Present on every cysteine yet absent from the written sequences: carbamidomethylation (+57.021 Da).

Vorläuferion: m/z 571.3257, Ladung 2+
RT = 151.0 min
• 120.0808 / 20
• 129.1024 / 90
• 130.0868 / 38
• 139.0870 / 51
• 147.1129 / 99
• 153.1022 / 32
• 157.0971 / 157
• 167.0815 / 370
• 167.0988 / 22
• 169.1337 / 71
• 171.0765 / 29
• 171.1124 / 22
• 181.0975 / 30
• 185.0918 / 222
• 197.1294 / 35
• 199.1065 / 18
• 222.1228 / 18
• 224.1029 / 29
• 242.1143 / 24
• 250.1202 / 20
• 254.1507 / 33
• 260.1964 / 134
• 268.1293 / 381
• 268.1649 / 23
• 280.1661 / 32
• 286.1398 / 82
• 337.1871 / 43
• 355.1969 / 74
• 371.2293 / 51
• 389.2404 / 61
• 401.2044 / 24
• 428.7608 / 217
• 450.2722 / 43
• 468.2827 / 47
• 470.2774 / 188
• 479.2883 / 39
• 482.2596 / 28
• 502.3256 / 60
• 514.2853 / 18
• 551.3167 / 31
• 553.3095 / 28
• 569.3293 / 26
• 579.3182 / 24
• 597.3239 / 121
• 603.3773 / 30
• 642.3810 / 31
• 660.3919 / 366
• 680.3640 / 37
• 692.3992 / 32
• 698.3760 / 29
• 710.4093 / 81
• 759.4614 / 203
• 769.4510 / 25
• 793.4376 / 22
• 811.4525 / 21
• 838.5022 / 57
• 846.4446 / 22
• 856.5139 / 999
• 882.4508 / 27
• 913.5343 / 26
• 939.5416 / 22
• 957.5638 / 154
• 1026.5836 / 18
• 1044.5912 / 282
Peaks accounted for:
y1-H2O: 129.1024
y1-NH3: 130.0868
y1: 147.1129
a2: 157.0971
b2-H2O: 167.0815
internal PV-CO: 169.1337
internal TP-CO: 171.1124
internal TP-H2O: 181.0975
b2: 185.0918
internal PV: 197.1294
internal TP: 199.1065
internal PVG: 254.1507
y2: 260.1964
b3-H2O: 268.1293
b3: 286.1398
internal TPVG: 355.1969
y3-H2O: 371.2293
y3: 389.2404
internal GTIE: 401.2044
y8(2+): 428.7608
internal PVGTI: 468.2827
y9-H2O(2+): 470.2774
y9(2+): 479.2883
b5: 482.2596
y4: 502.3256
y10-NH3(2+): 514.2853
internal PVGTIE: 597.3239
y5: 603.3773
y6-H2O: 642.3810
y6: 660.3919
y7: 759.4614
y8-H2O: 838.5022
y8: 856.5139
b9: 882.4508
y9-H2O: 939.5416
y9: 957.5638
y10-H2O: 1026.5836
y10: 1044.5912
Peptide matches:
* PSTPVGTIELK | high
Mods: none
Monoisotopic mass: 1140.6390 Da
Error: -1.9 ppm
Explained intensity: 86%
Cleavages seen: 10 of 10
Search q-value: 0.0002
Taxon: Saccharomyces cerevisiae
Peptide ends: one end was not made by the enzyme
Order not shown by the fragments: none

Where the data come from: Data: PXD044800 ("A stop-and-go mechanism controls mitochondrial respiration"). Material from Saccharomyces cerevisiae was analysed. The sample: material: mitochondria. Enzymatic digestion was performed using trypsin. What were the spectra measured on? Orbitrap Exploris 480.